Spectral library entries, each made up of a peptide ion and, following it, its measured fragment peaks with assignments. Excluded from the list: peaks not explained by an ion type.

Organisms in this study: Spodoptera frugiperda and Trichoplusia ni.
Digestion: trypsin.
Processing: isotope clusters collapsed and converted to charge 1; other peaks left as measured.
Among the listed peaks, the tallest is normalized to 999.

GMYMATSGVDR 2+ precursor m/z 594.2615
BEGIN PEAKS
[136.0759,999] "imm Y"
[705.3527,363] "y(7)"
[175.1191,260] "y(1)"
[836.3925,204] "y(8)"
[634.3160,199] "y(6)"
[267.1164,147] "internal MY-CO"
[352.1326,115] "b(3)"
[161.0745,108] "a(2)"
[158.0925,99] "y(1)-NH3"
[533.2691,95] "y(5)"
[999.4570,90] "y(9)"
[189.0696,87] "b(2)"
[295.1112,60] "internal MY"
[446.2375,59] "y(4)"
[687.3406,55] "y(7)-H2O"
[818.3804,33] "y(8)-H2O"
[273.1189,32] "y(2)-NH3"
END PEAKS
Assignment confidence: very high, 99%

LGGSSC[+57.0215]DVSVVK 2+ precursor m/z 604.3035
BEGIN PEAKS
[147.1130,999] "y(1)"
[129.1026,938] "y(1)-H2O"
[171.1130,884] "b(2)"
[1094.5151,788] "y(11)"
[806.4076,631] "y(7)"
[432.2824,586] "y(4)"
[130.0866,559] "y(1)-NH3"
[893.4405,553] "y(8)"
[246.1813,546] "y(2)"
[646.3779,440] "y(6)"
[228.1344,394] "b(3)"
[143.1181,363] "a(2)"
[531.3511,359] "y(5)"
[202.0826,288] "internal GGS"
[315.1659,275] "b(4)"
END PEAKS
Assignment confidence: very high, 99%